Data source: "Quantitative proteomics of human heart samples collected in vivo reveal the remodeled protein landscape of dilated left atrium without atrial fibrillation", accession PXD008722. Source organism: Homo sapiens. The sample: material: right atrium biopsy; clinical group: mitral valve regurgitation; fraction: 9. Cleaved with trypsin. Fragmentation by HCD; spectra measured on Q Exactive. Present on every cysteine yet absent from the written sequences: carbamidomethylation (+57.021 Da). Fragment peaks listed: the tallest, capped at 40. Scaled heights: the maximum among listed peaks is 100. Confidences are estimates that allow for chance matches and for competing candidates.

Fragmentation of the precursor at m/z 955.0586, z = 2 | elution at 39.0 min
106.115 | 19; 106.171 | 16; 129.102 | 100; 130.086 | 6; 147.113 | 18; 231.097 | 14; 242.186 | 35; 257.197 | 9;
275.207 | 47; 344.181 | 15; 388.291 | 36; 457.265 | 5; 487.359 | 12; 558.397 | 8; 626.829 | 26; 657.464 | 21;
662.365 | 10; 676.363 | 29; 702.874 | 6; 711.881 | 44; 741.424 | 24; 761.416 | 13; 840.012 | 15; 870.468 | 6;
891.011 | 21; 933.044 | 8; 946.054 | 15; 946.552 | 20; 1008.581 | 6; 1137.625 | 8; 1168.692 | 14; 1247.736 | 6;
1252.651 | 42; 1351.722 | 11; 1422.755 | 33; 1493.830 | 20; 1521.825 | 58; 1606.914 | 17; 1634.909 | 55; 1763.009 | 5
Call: TELLQRPGIEDVAVLKK
Estimated probability: 0.99
PTMs: none
Calculated mass: 1908.1044 Da
Explained intensity: 90%
Protein's organism: Homo sapiens
Neutral mass: 1908.103 Da
Order not fixed by the main ion series: T1-E2, Q5-R6, P7-I9
Peak identities: y1-H2O at 129.102 | y1-NH3 at 130.086 | y1 at 147.113 | b2 at 231.097 | LK internal at 242.186 | y2-H2O at 257.197 | y2 at 275.207 | b3 at 344.181 | y3 at 388.291 | b4 at 457.265 | y4 at 487.359 | y5 at 558.397 | b11++ at 626.829 | y6 at 657.464 | b12++ at 676.363 | b13-H2O++ at 702.874 | b13++ at 711.881 | b6 at 741.424 | b14++ at 761.416 | y15++ at 840.012 | precursor-H2O++ at 946.054 | precursor-NH3++ at 946.552 | b9 at 1008.581 | b10 at 1137.625 | y11 at 1168.692 | b11 at 1252.651 | b12 at 1351.722 | b13 at 1422.755 | a14 at 1493.830 | b14 at 1521.825 | a15 at 1606.914 | b15 at 1634.909 | b16 at 1763.009